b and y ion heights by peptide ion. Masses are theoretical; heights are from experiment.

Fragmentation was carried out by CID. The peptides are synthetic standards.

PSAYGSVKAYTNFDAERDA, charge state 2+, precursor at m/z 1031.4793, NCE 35
361.18	8	y3+
419.19	2	b4+
476.21	3	b5+
490.23	5	y4+
519.73	1	y9++
561.26	47	y5+
563.25	7	b6+
620.30	2	b12++
636.78	5	y11++
662.31	9	b7+
676.29	10	y6+
693.84	2	b13++
700.83	3	y12++
750.36	4	y13++
751.35	2	b14++
790.41	12	b8+
793.88	5	y14++
822.39	15	y15++
823.36	18	y7+
851.39	3	b16++
861.45	27	b9+
903.92	26	y16++
929.44	22	b17++
937.40	39	y8+
939.44	20	y17++
982.95	35	y18++
986.96	100	b18++
1038.45	16	y9+

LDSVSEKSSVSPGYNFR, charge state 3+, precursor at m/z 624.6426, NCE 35
229.12	5	b2+
316.15	3	b3+
322.19	2	y2+
377.19	100	y6++
415.22	3	b4+
420.70	35	y7++
436.23	5	y3+
467.23	1	b9++
470.24	2	y8++
502.25	7	b5+
513.75	2	y9++
516.76	5	b10++
557.27	3	y10++
560.28	23	b11++
599.29	11	y4+
608.81	7	b12++
631.29	2	b6+
656.32	19	y5+
685.84	7	y12++
718.85	2	b14++
729.35	38	y13++
753.37	74	y6+
759.39	1	b7+
778.89	5	y14++
822.40	40	y15++
840.40	22	y7+
846.42	5	b8+
849.40	2	b16++
879.92	8	y16++
933.45	4	b9+
1032.52	14	b10+
1119.55	22	b11+

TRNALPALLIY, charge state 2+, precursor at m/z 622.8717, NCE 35
295.17	7	y2+
408.25	2	y3+
419.25	5	b8++
475.79	70	b9++
532.33	100	b10++
556.32	15	b5+
689.42	12	y6+
724.41	2	b7+
837.49	9	b8+
950.58	29	b9+
1063.66	2	b10+